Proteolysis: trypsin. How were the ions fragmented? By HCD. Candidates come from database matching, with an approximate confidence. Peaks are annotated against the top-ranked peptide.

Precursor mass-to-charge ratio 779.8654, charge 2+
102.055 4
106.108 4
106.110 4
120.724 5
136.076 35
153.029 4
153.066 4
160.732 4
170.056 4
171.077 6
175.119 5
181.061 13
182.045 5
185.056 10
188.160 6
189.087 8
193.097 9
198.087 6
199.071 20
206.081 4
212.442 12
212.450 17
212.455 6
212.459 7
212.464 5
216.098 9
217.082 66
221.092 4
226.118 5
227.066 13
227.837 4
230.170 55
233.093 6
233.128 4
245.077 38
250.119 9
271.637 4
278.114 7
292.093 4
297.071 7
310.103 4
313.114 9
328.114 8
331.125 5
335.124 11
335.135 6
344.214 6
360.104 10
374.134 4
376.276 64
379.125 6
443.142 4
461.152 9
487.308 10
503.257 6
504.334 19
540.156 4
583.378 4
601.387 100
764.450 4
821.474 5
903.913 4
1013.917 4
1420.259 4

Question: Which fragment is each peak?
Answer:
- y1, 376.276
- y2, 504.334
- y3, 601.387
- y4, 764.450
- y5, 821.474
- b2, 245.077
- b3, 360.104
- b4, 461.152
- y2-NH3, 487.308
- y3-H2O, 583.378
- b2-H2O, 227.066
- b4-H2O, 443.142
- a2, 217.082
- internal YG-CO, 193.097
- internal TN-H2O, 198.087
- internal TN, 216.098
- internal YG, 221.092
- internal PQ, 226.118
- internal NY-CO, 250.119
- internal NY, 278.114
- internal DTN-H2O, 313.114
- internal DTN, 331.125
- internal NYG, 335.135
- immonium E, 102.055
- immonium Y, 136.076
- cleaved tag, 230.170

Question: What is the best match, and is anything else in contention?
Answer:
- DEDTNYGYPQK[+229.1629] | 99%

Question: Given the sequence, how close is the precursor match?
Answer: Error in ppm: +0.8 (calculated m/z 779.8648).

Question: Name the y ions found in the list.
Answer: y1, y2, y3, y4 and y5.

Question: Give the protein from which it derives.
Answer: Small ribosomal subunit protein RACK1 (Rack1, O18640), residues 48 to 58.